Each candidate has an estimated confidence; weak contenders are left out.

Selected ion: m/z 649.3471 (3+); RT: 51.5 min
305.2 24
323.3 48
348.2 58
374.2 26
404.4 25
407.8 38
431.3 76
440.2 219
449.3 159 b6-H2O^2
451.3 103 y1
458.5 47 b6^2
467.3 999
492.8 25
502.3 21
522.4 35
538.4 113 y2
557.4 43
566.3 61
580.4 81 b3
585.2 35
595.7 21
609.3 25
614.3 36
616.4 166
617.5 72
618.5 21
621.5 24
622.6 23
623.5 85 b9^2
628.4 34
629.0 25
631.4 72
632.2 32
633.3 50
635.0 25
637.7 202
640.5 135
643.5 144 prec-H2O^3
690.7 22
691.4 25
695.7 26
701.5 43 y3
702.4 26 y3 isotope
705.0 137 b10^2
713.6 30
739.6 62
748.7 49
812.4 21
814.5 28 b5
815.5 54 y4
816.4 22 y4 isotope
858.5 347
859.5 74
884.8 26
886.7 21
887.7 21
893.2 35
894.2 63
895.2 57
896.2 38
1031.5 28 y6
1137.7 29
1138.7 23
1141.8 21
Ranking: {"(tmtpro)-FGAPHTSENYSK(tmtpro)": "99%"}
Molecular formula: C75[13C]14H134N18[15N]4O26 | Calculated mass: 1945.0191 Da | Error: +0.2 ppm | Share of listed intensity explained: 23% | Backbone bonds with an ion: 7 of 11 | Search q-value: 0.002 | From protein: Protein phosphatase 6, regulatory subunit 2 (Ppp6r2, A0A0G2JV49) | Residues: 657-668 | Protein's organism: Rattus norvegicus

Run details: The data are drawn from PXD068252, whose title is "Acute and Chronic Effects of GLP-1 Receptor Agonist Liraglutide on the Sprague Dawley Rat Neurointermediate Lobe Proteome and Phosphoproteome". The specimen is from Rattus norvegicus. Experimental condition: material: neurointermediate lobe of pituitary; strain: Sprague Dawley; fraction: 10. Protein cleavage by trypsin. The mass spectrometer used was Orbitrap Fusion Lumos, with CID as the fragmentation method. MS2 resolution: low (0.5 m/z tolerance).